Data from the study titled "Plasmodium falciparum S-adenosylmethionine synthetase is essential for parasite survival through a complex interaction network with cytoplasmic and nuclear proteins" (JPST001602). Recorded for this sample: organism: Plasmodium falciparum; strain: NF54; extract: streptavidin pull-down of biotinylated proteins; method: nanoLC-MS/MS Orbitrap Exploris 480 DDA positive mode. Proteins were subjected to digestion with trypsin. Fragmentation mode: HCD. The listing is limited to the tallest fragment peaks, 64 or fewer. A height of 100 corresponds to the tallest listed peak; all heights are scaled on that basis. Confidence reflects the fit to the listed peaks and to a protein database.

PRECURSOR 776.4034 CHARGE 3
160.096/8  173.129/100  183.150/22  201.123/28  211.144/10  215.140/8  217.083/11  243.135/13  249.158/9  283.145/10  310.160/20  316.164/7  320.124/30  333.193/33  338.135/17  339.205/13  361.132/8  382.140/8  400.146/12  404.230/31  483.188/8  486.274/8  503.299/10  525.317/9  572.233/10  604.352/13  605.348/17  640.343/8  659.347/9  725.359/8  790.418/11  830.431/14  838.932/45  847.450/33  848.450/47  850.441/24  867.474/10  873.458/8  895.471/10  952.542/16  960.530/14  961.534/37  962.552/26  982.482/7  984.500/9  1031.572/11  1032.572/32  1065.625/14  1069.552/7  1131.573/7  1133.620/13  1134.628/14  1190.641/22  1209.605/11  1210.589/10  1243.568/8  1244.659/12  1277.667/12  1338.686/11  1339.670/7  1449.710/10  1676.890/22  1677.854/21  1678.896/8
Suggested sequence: SLSSYIPIQENLDNLDHIQK
P(correct): 99%
Mods: none
Elemental formula: C102H163N27O35
Calculated monoisotopic mass: 2326.1805 Da
Error: +3.4 ppm
Explained intensity: 37%
Bond coverage: 10 of 19
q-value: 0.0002
Observed mass: 2326.188 Da
Residues the ladder does not order: S1-L2, S3-Y5, I8-Q9, N11-L12, N14-L15, H17-K20
Fragment matches:
173.13  a2
201.12  b2
320.12  internal-SSY-H2O
338.14  internal-SSY
339.21  internal-PIQ
525.32  y4
640.34  y5
725.36  y12-NH3(2+)
790.42  y13(2+)
830.43  y14-NH3(2+)
838.93  y14(2+)
850.44  y7-NH3
867.47  y7
895.47  y15(2+)
982.48  y8
1209.61  y10
1338.69  y11
1449.71  y12-NH3
1676.89  y14